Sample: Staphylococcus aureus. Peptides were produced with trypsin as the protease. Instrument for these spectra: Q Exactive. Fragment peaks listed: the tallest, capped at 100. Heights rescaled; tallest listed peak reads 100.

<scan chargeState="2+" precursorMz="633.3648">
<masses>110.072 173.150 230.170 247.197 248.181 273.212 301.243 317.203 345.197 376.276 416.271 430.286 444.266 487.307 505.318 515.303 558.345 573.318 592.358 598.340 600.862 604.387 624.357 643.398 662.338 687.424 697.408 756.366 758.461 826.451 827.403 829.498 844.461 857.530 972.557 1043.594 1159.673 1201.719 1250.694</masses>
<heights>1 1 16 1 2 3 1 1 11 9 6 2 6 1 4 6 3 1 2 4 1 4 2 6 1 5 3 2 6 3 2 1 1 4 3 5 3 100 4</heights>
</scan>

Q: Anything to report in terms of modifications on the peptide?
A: Yes, the peptide is modified: a TMT 6/10/11-plex tag on the N-terminus, oxidation on M4 and a TMT 6/10/11-plex tag on K7.

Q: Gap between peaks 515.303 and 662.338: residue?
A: That is a gap of 147.035, so it matches methionine (M) with oxidation (residue mass 147.035).

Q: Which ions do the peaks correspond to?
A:
m/z 376.28: y_1
m/z 505.32: y_2
m/z 604.39: y_3
m/z 345.20: b_1
m/z 444.27: b_2
m/z 515.30: b_3
m/z 662.34: b_4
m/z 687.42: y_4-CH4SO
m/z 758.46: y_5-CH4SO
m/z 857.53: y_6-CH4SO
m/z 598.34: b_4-CH4SO
m/z 697.41: b_5-CH4SO
m/z 826.45: b_6-CH4SO
m/z 317.20: a_1
m/z 416.27: a_2
m/z 487.31: a_3
m/z 624.36: precursor-H2O++
m/z 230.17: whole tag

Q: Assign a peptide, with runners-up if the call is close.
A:
* [+229.1629]-DVAM[+15.9949]VEK[+229.1629], 99%

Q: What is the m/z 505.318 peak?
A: m/z 505.318: y_2, the last 2 residues (EK), charge 1+.